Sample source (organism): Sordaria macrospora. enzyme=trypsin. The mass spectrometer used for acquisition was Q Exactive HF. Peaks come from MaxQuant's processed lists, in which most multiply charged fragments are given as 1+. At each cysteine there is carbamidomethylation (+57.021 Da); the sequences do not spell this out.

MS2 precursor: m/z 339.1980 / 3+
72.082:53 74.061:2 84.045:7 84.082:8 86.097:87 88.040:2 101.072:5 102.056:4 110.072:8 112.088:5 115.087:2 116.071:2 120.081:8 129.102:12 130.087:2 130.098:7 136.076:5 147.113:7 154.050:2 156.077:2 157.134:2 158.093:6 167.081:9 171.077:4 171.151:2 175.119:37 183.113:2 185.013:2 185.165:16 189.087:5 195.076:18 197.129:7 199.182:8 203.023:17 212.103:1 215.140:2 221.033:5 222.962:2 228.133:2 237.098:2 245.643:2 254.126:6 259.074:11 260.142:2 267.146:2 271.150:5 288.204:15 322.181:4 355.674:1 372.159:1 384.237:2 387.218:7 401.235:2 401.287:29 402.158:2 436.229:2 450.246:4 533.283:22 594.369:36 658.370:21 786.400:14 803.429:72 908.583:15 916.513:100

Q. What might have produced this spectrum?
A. VLNRPGGFR
Chance of being right: 0.99

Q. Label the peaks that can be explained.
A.
- 72.082: V immonium
- 86.097: L/I immonium
- 112.088: R-NH3 immonium
- 120.081: F immonium
- 158.093: y1-NH3
- 175.119: y1
- 185.165: a2
- 212.103: internal-PGG
- 228.133: internal-LN
- 267.146: y5 2+
- 271.150: internal-NR
- 384.237: internal-LNR
- 436.229: y4
- 450.246: y8-NH3 2+
- 533.283: y5
- 786.400: y7-NH3
- 803.429: y7
- 916.513: y8

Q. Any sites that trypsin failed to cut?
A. Count: 0.

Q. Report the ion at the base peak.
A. For m/z 916.513, the assignment is y8: the last 8 residues (LNRPGGFR), charge 1+.

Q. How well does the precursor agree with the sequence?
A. Calculated m/z: 339.1980; error: -0.1 ppm.